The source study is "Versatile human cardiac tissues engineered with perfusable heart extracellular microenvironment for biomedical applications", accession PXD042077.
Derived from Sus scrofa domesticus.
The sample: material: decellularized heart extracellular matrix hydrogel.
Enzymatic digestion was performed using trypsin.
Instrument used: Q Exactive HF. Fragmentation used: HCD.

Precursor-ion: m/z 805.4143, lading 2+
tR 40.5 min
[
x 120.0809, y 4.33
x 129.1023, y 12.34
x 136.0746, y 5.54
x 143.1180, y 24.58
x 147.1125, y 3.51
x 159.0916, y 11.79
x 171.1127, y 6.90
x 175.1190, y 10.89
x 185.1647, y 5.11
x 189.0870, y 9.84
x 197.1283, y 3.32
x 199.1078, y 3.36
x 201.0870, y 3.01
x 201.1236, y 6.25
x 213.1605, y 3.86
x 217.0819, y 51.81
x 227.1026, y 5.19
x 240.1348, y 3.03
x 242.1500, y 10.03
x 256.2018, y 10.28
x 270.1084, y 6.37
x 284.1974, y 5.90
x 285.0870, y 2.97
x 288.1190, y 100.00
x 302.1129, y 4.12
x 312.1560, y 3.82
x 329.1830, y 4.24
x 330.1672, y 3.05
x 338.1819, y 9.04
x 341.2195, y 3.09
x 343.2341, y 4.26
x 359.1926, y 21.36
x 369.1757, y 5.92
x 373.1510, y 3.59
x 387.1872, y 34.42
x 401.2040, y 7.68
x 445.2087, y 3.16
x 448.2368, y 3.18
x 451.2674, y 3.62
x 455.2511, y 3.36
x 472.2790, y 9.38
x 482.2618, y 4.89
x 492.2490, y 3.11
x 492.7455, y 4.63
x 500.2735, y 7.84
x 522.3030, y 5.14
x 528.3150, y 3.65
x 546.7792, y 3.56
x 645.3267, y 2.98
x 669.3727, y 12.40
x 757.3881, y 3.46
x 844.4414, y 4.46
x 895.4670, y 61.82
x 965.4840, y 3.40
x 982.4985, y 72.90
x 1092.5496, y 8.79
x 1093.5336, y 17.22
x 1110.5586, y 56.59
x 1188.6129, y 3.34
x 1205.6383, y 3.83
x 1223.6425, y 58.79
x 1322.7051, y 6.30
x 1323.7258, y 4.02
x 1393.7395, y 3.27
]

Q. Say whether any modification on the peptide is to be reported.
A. No, none.

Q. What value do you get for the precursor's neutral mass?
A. 1608.814 Da, found by subtracting 1.00728 from the m/z and multiplying the difference by 2.

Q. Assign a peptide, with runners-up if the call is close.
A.
  SEAVLQSPEFAIYR: 0.99

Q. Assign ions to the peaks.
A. 120.0809: immonium F, 136.0746: immonium Y, 143.1180: internal-AV-CO, 171.1127: internal-AV, 175.1190: y1+, 185.1647: internal-VL-CO, 189.0870: a2+, 199.1078: internal-PE-CO, 201.0870: internal-EA, 213.1605: internal-VL, 217.0819: b2+, 227.1026: internal-PE, 242.1500: internal-LQ, 270.1084: b3-H2O+, 284.1974: internal-AVL, 288.1190: b3+, 329.1830: internal-LQS, 338.1819: y2+, 341.2195: internal-VLQ, 359.1926: a4+, 369.1757: b4-H2O+, 387.1872: b4+, 445.2087: internal-PEFA, 448.2368: y7++, 451.2674: y3+, 472.2790: a5+, 482.2618: b5-H2O+, 500.2735: b5+, 522.3030: y4+, 546.7792: y9-H2O++, 669.3727: y5+, 895.4670: y7+, 982.4985: y8+, 1092.5496: y9-H2O+, 1093.5336: y9-NH3+, 1110.5586: y9+, 1205.6383: y10-H2O+, 1223.6425: y10+, 1322.7051: y11+, 1393.7395: y12+

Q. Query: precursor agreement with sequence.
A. Theoretical m/z 805.4147; mass error -0.4 ppm.

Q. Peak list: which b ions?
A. b2, b3, b4 and b5.

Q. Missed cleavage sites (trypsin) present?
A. No missed cleavages.

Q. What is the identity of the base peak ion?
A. m/z 288.1190 = b3+; the first 3 residues (SEA), charge 1+.